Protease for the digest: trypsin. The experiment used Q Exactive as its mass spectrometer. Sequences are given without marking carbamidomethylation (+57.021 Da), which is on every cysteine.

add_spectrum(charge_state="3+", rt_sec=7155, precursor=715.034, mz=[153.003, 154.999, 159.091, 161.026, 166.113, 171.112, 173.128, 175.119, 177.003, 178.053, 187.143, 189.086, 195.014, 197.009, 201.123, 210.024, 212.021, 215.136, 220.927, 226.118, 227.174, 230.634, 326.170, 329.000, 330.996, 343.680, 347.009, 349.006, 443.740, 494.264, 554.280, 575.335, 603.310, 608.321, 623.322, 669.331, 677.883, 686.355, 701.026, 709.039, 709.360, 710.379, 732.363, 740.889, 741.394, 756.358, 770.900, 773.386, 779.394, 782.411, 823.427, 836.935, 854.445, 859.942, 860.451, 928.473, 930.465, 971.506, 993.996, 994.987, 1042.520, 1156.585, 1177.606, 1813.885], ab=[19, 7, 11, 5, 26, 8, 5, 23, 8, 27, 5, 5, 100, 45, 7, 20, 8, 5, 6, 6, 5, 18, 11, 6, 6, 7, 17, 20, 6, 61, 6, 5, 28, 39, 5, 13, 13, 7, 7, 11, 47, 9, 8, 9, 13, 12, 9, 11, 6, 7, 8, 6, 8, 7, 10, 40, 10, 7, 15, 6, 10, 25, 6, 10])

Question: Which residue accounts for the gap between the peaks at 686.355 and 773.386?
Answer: The spacing of 87.031 matches serine (S), whose residue mass is 87.032.

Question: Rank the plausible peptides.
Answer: RMLAMPIDLDTLSPEERR
Certainty: strong, 90%

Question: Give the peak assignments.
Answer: y_2²⁺ at 166.113, y_1 at 175.119, b_3²⁺ at 201.123, y_3²⁺ at 230.634, internal PID at 326.170, y_5²⁺ at 343.680, y_7²⁺ at 443.740, y_8²⁺ at 494.264, internal PIDLD at 554.280, b_5 at 603.310, y_10²⁺ at 608.321, y_5-NH3 at 669.331, y_5 at 686.355, precursor-H2O³⁺ at 709.039, precursor-NH3³⁺ at 709.360, y_6-NH3 at 756.358, y_13²⁺ at 770.900, y_6 at 773.386, b_8 at 928.473, y_17²⁺ at 993.996, b_10 at 1156.585

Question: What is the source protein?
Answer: Large ribosomal subunit protein mL55 (MRPL55, Q7Z7F7, Homo sapiens), residues 73 to 90.